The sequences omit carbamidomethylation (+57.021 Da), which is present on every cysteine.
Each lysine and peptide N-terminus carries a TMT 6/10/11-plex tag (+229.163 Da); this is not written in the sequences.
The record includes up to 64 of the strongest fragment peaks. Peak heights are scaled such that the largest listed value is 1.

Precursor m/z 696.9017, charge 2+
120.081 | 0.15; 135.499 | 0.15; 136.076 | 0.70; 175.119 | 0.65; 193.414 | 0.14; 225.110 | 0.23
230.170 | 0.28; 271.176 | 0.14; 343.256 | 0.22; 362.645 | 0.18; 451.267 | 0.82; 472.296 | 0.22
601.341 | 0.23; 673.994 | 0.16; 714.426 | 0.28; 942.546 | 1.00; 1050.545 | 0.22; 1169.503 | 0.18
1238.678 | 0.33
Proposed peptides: {"IEEILDYLR": "almost certain"}
Modified residues: only the fixed ones
Molecular formula: C61[13C]4H106N13[15N]O19
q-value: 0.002
Order taken from the database: L5-D6, Y7-L8
Fragment matches:
m/z 942.546: b6
m/z 451.267: y3
m/z 136.076: imm(Y)
m/z 175.119: y1
m/z 714.426: b4
m/z 230.170: whole tag
m/z 601.341: b3
m/z 1050.545: y8
m/z 343.256: b1
m/z 472.296: b2
m/z 271.176: y2-NH3

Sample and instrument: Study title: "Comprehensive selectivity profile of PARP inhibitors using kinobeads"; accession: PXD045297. Sample: Homo sapiens. Sample details: material: lysate mix of HEK293, K-562, HepG2 cells and placenta; method: kinobeads pull-down, TMT labelled. The digest was prepared with trypsin.